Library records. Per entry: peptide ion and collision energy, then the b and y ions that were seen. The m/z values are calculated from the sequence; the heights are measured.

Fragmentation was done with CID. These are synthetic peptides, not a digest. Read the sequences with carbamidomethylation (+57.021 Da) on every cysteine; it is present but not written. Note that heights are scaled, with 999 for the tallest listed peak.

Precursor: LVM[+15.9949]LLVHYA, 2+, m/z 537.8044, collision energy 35
213.160, 195 b2+
245.126, 7 y4++
253.118, 143 y2+
301.668, 10 y5++
358.211, 3 y6++
360.195, 396 b3+
390.177, 555 y3+
411.749, 93 b7++
431.728, 790 y7++
473.279, 269 b4+
481.262, 167 y8++
489.246, 777 y4+
493.281, 291 b8++
586.363, 460 b5+
602.330, 333 y5+
685.432, 372 b6+
715.414, 532 y6+
822.491, 271 b7+
862.449, 999 y7+
961.518, 21 y8+
985.554, 11 b8+

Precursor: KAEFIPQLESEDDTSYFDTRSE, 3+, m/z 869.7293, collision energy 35
295.171, 1 b5++
304.138, 2 y5++
329.182, 4 b3+
343.697, 1 b6++
391.194, 79 y3+
407.727, 3 b7++
459.204, 5 y7++
464.269, 10 b8++
476.250, 40 b4+
492.241, 133 y4+
502.720, 10 y8++
528.790, 14 b9++
553.243, 6 y9++
572.306, 25 b10++
589.334, 545 b5+
607.268, 228 y5+
636.827, 35 b11++
668.270, 10 y11++
686.387, 10 b6+
694.341, 29 b12++
732.792, 16 y12++
751.854, 50 b13++
754.337, 399 y6+
776.308, 66 y13++
802.378, 190 b14++
814.446, 83 b7+
840.829, 33 y14++
845.894, 198 b15++
897.371, 21 y15++
917.400, 207 y7+
927.426, 293 b16++
927.530, 293 b8+
961.400, 9 y16++
1000.960, 417 b17++
1004.432, 165 y8+
1009.927, 639 y17++
1056.572, 71 b9+
1058.473, 205 b18++
1066.469, 20 y18++
1105.480, 42 y9+
1108.997, 155 b19++
1140.003, 6 y19++
1143.604, 18 b10+
1187.048, 999 b20++
1204.524, 5 y20++
1220.507, 34 y10+
1230.564, 152 b21++
1240.043, 11 y21++
1272.647, 18 b11+
1335.534, 35 y11+
1387.674, 18 b12+
1464.576, 10 y12+
1502.701, 12 b13+
1551.608, 13 y13+
1603.749, 2 b14+
1680.651, 5 y14+
1690.781, 2 b15+

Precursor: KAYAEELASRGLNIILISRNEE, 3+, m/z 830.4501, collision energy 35
277.103, 2 y2+
363.203, 21 b3+
374.185, 3 y6++
391.146, 15 y3+
434.240, 34 b4+
482.243, 4 b9++
487.269, 15 y8++
547.247, 93 y4+
560.293, 46 b10++
563.282, 47 b5+
588.804, 22 b11++
634.279, 261 y5+
645.346, 141 b12++
657.375, 12 y11++
692.325, 61 b6+
702.367, 357 b13++
747.363, 457 y6+
758.910, 686 b14++
805.409, 76 b7+
807.452, 209 y14++
815.452, 639 b15++
842.971, 218 y15++
860.447, 618 y7+
871.994, 523 b16++
876.446, 40 b8+
899.513, 356 y16++
928.536, 260 b17++
964.034, 212 y17++
972.052, 130 b18++
973.531, 442 y8+
1028.555, 346 y18++
1050.102, 140 b19++
1064.074, 506 y19++
1086.615, 63 y9+
1107.124, 97 b20++
1119.579, 9 b10+
1145.605, 938 y20++
1171.645, 172 b21++
1176.601, 8 b11+
1181.124, 999 y21++
1200.658, 93 y10+
1289.685, 33 b12+
1313.742, 6 y11+
1370.764, 30 y12+
1403.728, 10 b13+
1516.812, 14 b14+
1613.897, 1 y14+
1629.896, 8 b15+

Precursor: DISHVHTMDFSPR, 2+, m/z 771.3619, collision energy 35
229.118, 2 b2+
272.172, 27 y2+
316.150, 2 b3+
345.172, 1 b6++
359.204, 36 y3+
453.209, 169 b4+
461.216, 8 b8++
506.272, 613 y4+
545.261, 17 y9++
552.278, 320 b5+
592.264, 1 b10++
613.790, 179 y10++
621.299, 82 y5+
635.780, 6 b11++
657.306, 340 y11++
684.306, 10 b12++
689.337, 125 b6+
713.848, 344 y12++
752.340, 155 y6+
790.384, 51 b7+
853.387, 308 y7+
921.425, 47 b8+
990.446, 999 y8+
1036.452, 558 b9+
1089.515, 325 y9+
1183.520, 56 b10+
1226.573, 24 y10+
1270.552, 46 b11+
1313.606, 21 y11+
1367.605, 9 b12+
1426.690, 1 y12+

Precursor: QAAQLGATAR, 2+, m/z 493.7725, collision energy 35
175.119, 37 y1+
200.103, 149 b2+
238.135, 1 y5++
246.156, 88 y2+
271.140, 83 b3+
294.677, 2 y6++
347.204, 369 y3+
358.706, 51 y7++
394.225, 62 y8++
399.199, 55 b4+
418.241, 135 y4+
475.262, 999 y5+
512.283, 85 b5+
569.304, 26 b6+
588.346, 384 y6+
640.341, 27 b7+
716.405, 90 y7+
741.389, 12 b8+
787.442, 159 y8+
812.426, 19 b9+
858.479, 13 y9+

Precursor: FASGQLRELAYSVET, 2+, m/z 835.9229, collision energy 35
249.108, 31 y2+
306.145, 4 b3+
348.177, 36 y3+
363.166, 1 b4+
435.209, 141 y4+
445.230, 6 b8++
491.225, 22 b5+
501.772, 4 b9++
534.272, 10 y9++
537.291, 31 b10++
590.814, 7 y10++
598.272, 188 y5+
604.309, 39 b6+
618.822, 130 b11++
669.309, 97 y6+
683.354, 39 y12++
711.872, 147 b13++
726.870, 71 y13++
760.410, 62 b7+
762.389, 74 y14++
776.394, 791 b14++
782.393, 42 y7+
889.453, 60 b8+
911.436, 21 y8+
1002.537, 338 b9+
1067.537, 41 y9+
1073.574, 615 b10+
1180.621, 28 y10+
1236.637, 999 b11+
1308.679, 4 y11+
1323.669, 244 b12+
1365.701, 8 y12+
1422.738, 367 b13+
1452.733, 9 y13+
1523.770, 1 y14+
1551.780, 2 b14+

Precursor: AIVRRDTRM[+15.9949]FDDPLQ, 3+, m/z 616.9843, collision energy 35
185.128, 4 b2+
260.160, 57 y2+
284.197, 2 b3+
298.703, 15 b5++
356.217, 108 b6++
357.213, 540 y3+
440.298, 15 b4+
472.240, 161 y4+
484.791, 32 b8++
519.240, 3 y8++
569.763, 12 y9++
587.267, 17 y5+
627.277, 61 y10++
631.843, 31 b10++
689.356, 498 b11++
705.328, 3 y11++
711.426, 37 b6+
734.336, 12 y6+
746.870, 999 b12++
783.378, 10 y12++
795.396, 30 b13++
812.474, 12 b7+
832.912, 8 y13++
851.938, 558 b14++
881.371, 4 y7+
889.454, 1 y14++
968.575, 1 b8+
1037.472, 1 y8+
1138.520, 28 y9+
1253.547, 1 y10+
1377.706, 1 b11+

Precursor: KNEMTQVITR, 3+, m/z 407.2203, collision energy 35
175.119, 89 y1+
195.129, 91 y3++
243.145, 85 b2+
244.663, 165 y4++
252.118, 17 b4++
276.167, 195 y2+
308.692, 123 y5++
359.216, 70 y6++
366.671, 252 b6++
372.188, 120 b3+
389.251, 999 y3+
416.205, 238 b7++
472.747, 134 b8++
488.319, 603 y4+
489.258, 187 y8++
503.228, 158 b4+
523.271, 60 b9++
546.279, 41 y9++
604.276, 117 b5+
616.378, 71 y5+
717.425, 30 y6+
732.334, 212 b6+
831.403, 55 b7+
848.466, 1 y7+
944.487, 1 b8+
977.508, 1 y8+

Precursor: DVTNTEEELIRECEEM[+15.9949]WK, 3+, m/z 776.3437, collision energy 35
305.139, 1 y4++
316.150, 19 b3+
333.192, 9 y2+
430.193, 8 b4+
480.228, 13 y3+
514.197, 9 y7++
531.241, 28 b5+
592.247, 147 y8++
609.270, 20 y4+
648.789, 47 y9++
650.823, 12 b11++
660.284, 17 b6+
705.331, 328 y10++
715.344, 25 b12++
738.313, 58 y5+
769.853, 4 y11++
789.326, 7 b7+
795.359, 10 b13++
834.374, 113 y12++
898.895, 188 y13++
918.369, 11 b8+
924.402, 21 b15++
949.419, 210 y14++
997.919, 109 b16++
1006.440, 234 y15++
1027.386, 23 y7+
1031.453, 15 b9+
1056.964, 999 y16++
1090.959, 41 b17++
1106.498, 5 y17++
1144.537, 27 b10+
1183.487, 1 y8+
1296.571, 1 y9+
1300.638, 2 b11+
1409.655, 1 y10+
1429.681, 1 b12+
1589.711, 1 b13+
1718.754, 1 b14+

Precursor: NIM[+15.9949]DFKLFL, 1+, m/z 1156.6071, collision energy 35
375.170, 35 b3+
392.254, 9 y3+
490.197, 92 b4+
520.349, 116 y4+
637.265, 379 b5+
667.418, 110 y5+
765.360, 116 b6+
782.445, 52 y6+
878.444, 866 b7+
929.480, 71 y7+
1025.512, 999 b8+
1042.564, 22 y8+

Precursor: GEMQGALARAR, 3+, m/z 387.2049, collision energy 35
175.119, 3 y1+
187.071, 116 b2+
201.632, 2 y3++
237.151, 5 y4++
246.156, 1 y2+
293.693, 21 y5++
318.112, 22 b3+
329.211, 10 y6++
357.722, 185 y7++
402.257, 2 y3+
421.751, 246 y8++
446.170, 12 b4+
457.729, 3 b9++
473.294, 1 y4+
487.272, 999 y9++
493.248, 1 b10++
503.192, 2 b5+
551.793, 1 y10++
574.229, 4 b6+
586.378, 1 y5+
657.415, 1 y6+
687.313, 1 b7+
758.350, 1 b8+
914.451, 1 b9+

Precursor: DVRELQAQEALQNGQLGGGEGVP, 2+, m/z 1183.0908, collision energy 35
371.204, 3 b3+
458.225, 3 y5+
500.246, 6 b4+
572.267, 2 y7+
613.330, 17 b5+
627.328, 10 b11++
685.352, 11 y8+
691.357, 5 b12++
741.389, 18 b6+
812.426, 23 b7+
813.410, 13 y9+
840.919, 13 b15++
870.432, 18 y10+
940.485, 67 b8+
954.482, 37 b18++
982.993, 6 b19++
984.474, 33 y11+
1047.514, 60 b20++
1069.527, 105 b9+
1112.533, 50 y12+
1125.559, 999 b22++
1125.577, 999 y22++
1140.564, 73 b10+
1225.617, 16 y13+
1253.648, 94 b11+
1296.654, 21 y14+
1381.707, 74 b12+
1425.697, 31 y15+
1495.750, 39 b13+
1552.771, 22 b14+
1624.792, 5 y17+
1680.830, 44 b15+
1752.851, 4 y18+
1793.914, 39 b16+
1850.936, 4 b17+
1865.935, 2 y19+
1964.978, 4 b19+
1994.978, 10 y20+

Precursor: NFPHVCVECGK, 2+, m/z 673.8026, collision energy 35
204.134, 3 y2+
262.119, 16 b2+
298.153, 9 b5++
359.171, 16 b3+
364.165, 28 y3+
378.168, 4 b6++
426.191, 8 y7++
427.703, 5 b7++
492.224, 8 b8++
493.208, 19 y4+
494.721, 64 y8++
496.230, 24 b4+
543.247, 999 y9++
572.239, 9 b9++
592.276, 19 y5+
595.299, 43 b5+
600.750, 12 b10++
616.781, 64 y10++
752.307, 115 y6+
755.329, 6 b6+
851.375, 92 y7+
854.398, 20 b7+
983.440, 26 b8+
988.434, 46 y8+
1085.487, 214 y9+
1143.471, 9 b9+
1200.492, 11 b10+